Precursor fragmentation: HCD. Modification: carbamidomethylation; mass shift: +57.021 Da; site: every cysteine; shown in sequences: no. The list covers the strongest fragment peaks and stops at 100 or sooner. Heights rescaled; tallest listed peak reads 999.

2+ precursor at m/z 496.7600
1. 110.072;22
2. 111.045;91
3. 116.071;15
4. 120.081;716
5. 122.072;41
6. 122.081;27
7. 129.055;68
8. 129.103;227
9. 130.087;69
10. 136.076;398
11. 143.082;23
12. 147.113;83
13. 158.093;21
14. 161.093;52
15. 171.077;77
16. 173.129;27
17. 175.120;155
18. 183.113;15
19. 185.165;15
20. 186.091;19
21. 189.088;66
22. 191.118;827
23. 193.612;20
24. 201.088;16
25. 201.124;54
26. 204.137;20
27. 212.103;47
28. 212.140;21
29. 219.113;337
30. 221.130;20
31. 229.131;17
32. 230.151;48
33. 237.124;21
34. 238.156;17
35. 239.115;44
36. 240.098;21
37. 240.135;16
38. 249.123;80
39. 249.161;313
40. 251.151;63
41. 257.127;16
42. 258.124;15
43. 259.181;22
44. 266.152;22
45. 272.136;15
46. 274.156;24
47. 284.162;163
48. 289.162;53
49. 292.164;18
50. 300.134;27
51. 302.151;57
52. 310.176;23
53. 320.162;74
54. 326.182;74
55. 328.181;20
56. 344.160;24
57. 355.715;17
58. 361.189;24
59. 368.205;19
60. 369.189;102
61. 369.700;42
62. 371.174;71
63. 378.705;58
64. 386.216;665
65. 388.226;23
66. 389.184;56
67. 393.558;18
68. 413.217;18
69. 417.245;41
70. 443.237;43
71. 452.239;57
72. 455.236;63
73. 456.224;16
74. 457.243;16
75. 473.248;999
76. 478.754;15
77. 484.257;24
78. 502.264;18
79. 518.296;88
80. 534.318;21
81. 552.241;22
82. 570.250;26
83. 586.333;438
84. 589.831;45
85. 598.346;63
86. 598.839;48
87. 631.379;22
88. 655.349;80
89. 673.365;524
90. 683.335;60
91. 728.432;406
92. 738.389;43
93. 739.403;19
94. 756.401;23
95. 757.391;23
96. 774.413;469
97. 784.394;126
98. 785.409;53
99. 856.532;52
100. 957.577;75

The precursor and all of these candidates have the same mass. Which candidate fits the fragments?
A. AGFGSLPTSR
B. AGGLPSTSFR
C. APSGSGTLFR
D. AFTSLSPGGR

D (AFTSLSPGGR). Number of matched b and y ions: 1 for A, 1 for B, 1 for C and 9 for D.

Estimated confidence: 90%
Interpreted peaks: 120.081 = imm(F) | 158.093 = y1-17 | 161.093 = internal TS-28 | 171.077 = internal TS-18 | 173.129 = internal SL-28 | 175.120 = y1 | 183.113 = internal SL-18 | 189.088 = internal TS | 191.118 = a2 | 201.124 = internal SL | 212.103 = internal PGG | 219.113 = b2 | 221.130 = internal FT-28 | 249.123 = internal FT | 272.136 = y3-17 | 289.162 = y3 | 292.164 = a3 | 302.151 = b3-18 | 320.162 = b3 | 328.181 = y7-18^2+ | 368.205 = y4-18 | 369.189 = y4-17 | 378.705 = y8-18^2+ | 386.216 = y4 | 389.184 = b4-18 | 452.239 = y9-18^2+ | 455.236 = y5-18 | 456.224 = y5-17 | 473.248 = y5 | 502.264 = b5-18 | 586.333 = y6 | 655.349 = y7-18 | 673.365 = y7 | 756.401 = y8-18 | 757.391 = y8-17 | 774.413 = y8